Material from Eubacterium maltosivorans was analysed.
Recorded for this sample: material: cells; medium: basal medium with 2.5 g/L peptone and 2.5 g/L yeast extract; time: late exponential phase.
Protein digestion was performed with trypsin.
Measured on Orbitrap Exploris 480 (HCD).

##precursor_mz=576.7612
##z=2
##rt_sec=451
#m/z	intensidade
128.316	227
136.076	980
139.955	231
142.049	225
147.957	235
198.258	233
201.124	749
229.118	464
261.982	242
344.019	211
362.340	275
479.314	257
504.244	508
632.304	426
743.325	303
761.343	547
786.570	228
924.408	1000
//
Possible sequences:
* EVYEQAEER (confidence 0.99)
Modifications: none; Calculated monoisotopic mass: 1151.5095 Da; Cleavages seen: 4 of 8; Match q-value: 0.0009; Neutral mass: 1151.508 Da
Peak annotations: 924.408 y7, 136.076 Y immonium, 201.124 a2, 761.343 y6, 504.244 y4, 229.118 b2, 632.304 y5, 743.325 y6-H2O